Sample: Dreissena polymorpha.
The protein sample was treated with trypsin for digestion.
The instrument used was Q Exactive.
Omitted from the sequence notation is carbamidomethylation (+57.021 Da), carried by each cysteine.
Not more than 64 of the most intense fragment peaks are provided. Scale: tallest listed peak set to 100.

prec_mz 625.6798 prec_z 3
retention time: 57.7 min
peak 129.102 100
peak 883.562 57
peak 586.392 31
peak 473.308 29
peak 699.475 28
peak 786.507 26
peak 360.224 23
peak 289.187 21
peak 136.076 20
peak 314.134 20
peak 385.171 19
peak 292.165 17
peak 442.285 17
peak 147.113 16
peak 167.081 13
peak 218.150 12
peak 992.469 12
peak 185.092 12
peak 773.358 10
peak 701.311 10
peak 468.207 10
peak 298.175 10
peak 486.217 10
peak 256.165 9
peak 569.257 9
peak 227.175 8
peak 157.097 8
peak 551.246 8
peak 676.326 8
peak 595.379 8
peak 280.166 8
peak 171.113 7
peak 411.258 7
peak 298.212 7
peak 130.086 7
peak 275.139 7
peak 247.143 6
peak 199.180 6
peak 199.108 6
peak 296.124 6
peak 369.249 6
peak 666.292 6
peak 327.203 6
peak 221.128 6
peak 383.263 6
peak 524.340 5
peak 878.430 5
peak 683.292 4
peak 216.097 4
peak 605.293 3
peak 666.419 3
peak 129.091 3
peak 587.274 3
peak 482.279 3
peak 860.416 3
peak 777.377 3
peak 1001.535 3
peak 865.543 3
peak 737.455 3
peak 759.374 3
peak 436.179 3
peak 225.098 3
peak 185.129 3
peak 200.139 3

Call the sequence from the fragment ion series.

The precursor is at m/z 625.6798, its charge is 3+, and its neutral mass is 1874.018 Da.

y series, C-terminal end first, starting from the mass of water plus a proton (19.018):
y1 147.113: +128.095 = K
y2 218.150: +71.037 = A
y3 289.187: +71.037 = A
y4 360.224: +71.037 = A
y5 473.308: +113.084 = L/I
y6 586.392: +113.084 = L/I
y7 699.475: +113.083 = L/I
y8 786.507: +87.032 = S
y9 883.562: +97.055 = P
Interval from the last y ion to the full peptide (MH+): 991.46 = a stretch that the mass alone does not identify

b ladder from the N-terminus, baseline proton = 1.007:
b2 292.165: +291.158 = a gap that may be K + Y (this step gives no order)
b(n) 605.293: +313.128 = a stretch that the mass alone does not identify
b(n) 676.326: +71.033 = A
b(n) 777.377: +101.051 = T
b(n) 878.430: +101.053 = T
b(n) 992.469: +114.039 = N

Combined: [291.158][313.128]ATTNPSLLLAAAK. These steps give only the mass of each gap. L is written for L/I.

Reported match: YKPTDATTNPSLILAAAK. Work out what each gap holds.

Gap 291.158 -> YK (291.158)
Gap 313.128 -> PTD (313.127)
Total: 1874.015 Da calculated, 1874.018 Da from the precursor.

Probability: 99%
Ion assignments: 129.10 [y1-H2O]; 130.09 [y1-NH3]; 136.08 [immonium Y]; 147.11 [y1]; 157.10 [int. PS-CO]; 167.08 [int. PS-H2O]; 171.11 [int. PT-CO]; 185.09 [int. PS]; 185.13 [int. LA]; 199.11 [int. PT]; 199.18 [int. LI-CO]; 200.14 [y2-H2O]; 216.10 [int. TN]; 218.15 [y2]; 227.18 [int. LI]; 256.17 [int. LAA]; 275.14 [b2-NH3]; 280.17 [int. PSL-H2O]; 289.19 [y3]; 292.17 [b2]; 296.12 [int. PTD-H2O]; 298.18 [int. PSL]; 298.21 [int. ILA]; 314.13 [int. PTD]; 327.20 [int. KPT]; 360.22 [y4]; 369.25 [int. ILAA]; 385.17 [int. PTDA]; 411.26 [int. PSLI]; 442.29 [y9++]; 473.31 [y5]; 486.22 [int. PTDAT]; 524.34 [int. PSLIL]; 586.39 [y6]; 595.38 [int. PSLILA]; 605.29 [b5]; 676.33 [b6]; 699.48 [y7]; 777.38 [b7]; 786.51 [y8]; 860.42 [b8-H2O]; 865.54 [y9-H2O]; 878.43 [b8]; 883.56 [y9]; 992.47 [b9]